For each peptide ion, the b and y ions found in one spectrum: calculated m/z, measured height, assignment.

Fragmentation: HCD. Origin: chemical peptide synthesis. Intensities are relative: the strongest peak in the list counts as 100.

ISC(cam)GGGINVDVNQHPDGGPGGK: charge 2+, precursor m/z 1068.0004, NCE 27
[1663.749,11] (b16)
[1603.782,6] (y16)
[1490.698,33] (y15)
[1451.670,33] (b14)
[1376.655,11] (y14)
[1277.587,44] (y13)
[1162.560,28] (y12)
[1072.509,11] (b11)
[1063.492,44] (y11)
[1011.458,33] (y21^2)
[973.441,11] (b10)
[967.942,33] (y20^2)
[949.449,11] (y10)
[887.927,17] (y19^2)
[859.416,11] (y18^2)
[858.414,22] (b9)
[830.906,11] (y17^2)
[821.390,22] (y9)
[759.345,11] (b8)
[684.331,100] (y8)
[645.302,17] (b7)
[532.218,17] (b6)
[472.251,44] (y6)
[358.208,11] (y4)

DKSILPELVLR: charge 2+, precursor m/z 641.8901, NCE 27
[1039.651,43] (y9)
[952.619,17] (y8)
[839.535,38] (y7)
[726.451,100] (y6)
[629.398,2] (y5)
[584.377,16] (y10^2)
[557.329,32] (b5)
[500.355,3] (y4)
[444.245,22] (b4)
[387.271,2] (y3)
[331.161,17] (b3)
[288.203,3] (y2)
[244.129,43] (b2)
[175.119,3] (y1)

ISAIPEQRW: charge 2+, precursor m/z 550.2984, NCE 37
[986.505,16] (y8)
[899.473,13] (y7)
[828.436,6] (y6)
[715.352,100] (y5)
[618.299,5] (y4)
[489.257,20] (y3)
[361.198,2] (y2)
[358.180,9] (y5^2)
[272.160,13] (b3)
[205.097,2] (y1)
[201.123,8] (b2)

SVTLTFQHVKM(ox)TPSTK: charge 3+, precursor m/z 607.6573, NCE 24
[817.932,100] (y14^2)
[767.408,20] (y13^2)
[710.866,36] (y12^2)
[660.342,11] (y11^2)
[586.808,1] (y10^2)
[522.779,1] (y9^2)
[288.155,9] (b3)
[187.108,25] (b2)
[147.113,3] (y1)

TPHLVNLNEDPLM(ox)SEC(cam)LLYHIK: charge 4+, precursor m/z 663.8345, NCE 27
[1309.628,3] (y10)
[1162.593,8] (y9)
[1133.559,3] (b10)
[1075.560,3] (y8)
[946.518,8] (y7)
[939.442,12] (y15^2)
[889.489,5] (b8)
[882.421,14] (y14^2)
[817.899,27] (y13^2)
[786.487,1] (y6)
[775.446,15] (b7)
[760.386,100] (y12^2)
[711.860,6] (y11^2)
[673.403,10] (y5)
[662.362,29] (b6)
[655.318,14] (y10^2)
[581.800,3] (y9^2)
[567.283,3] (b10^2)
[560.319,13] (y4)
[548.319,8] (b5)
[545.602,2] (y13^3)
[509.769,3] (b9^2)
[507.260,24] (y12^3)
[473.763,1] (y7^2)
[449.251,5] (b4)
[445.248,5] (b8^2)
[397.256,8] (y3)
[388.227,6] (b7^2)
[336.167,1] (b3)
[331.685,7] (b6^2)
[260.197,5] (y2)
[147.113,4] (y1)

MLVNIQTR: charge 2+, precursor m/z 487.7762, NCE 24
[843.505,17] (y7)
[730.421,100] (y6)
[631.352,62] (y5)
[571.327,2] (b5)
[517.309,14] (y4)
[458.243,4] (b4)
[422.256,5] (y7^2)
[404.225,17] (y3)
[365.714,9] (y6^2)
[344.200,9] (b3)
[276.167,5] (y2)
[245.132,64] (b2)
[175.119,3] (y1)

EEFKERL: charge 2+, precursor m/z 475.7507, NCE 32
[821.452,10] (y6)
[819.400,5] (b6)
[692.409,100] (y5)
[663.298,2] (b5)
[545.341,83] (y4)
[417.246,80] (y3)
[411.229,5] (y6^2)
[410.203,94] (b6^2)
[346.708,55] (y5^2)
[288.203,25] (y2)
[273.174,12] (y4^2)
[259.092,27] (b2)
[132.102,7] (y1)

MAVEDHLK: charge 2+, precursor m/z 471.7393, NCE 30
[811.431,94] (y7)
[740.394,100] (y6)
[683.282,4] (b6)
[641.325,59] (y5)
[512.283,25] (y4)
[406.219,8] (y7^2)
[397.256,27] (y3)
[370.701,15] (y6^2)
[302.153,7] (b3)
[260.197,8] (y2)
[203.085,69] (b2)
[147.113,8] (y1)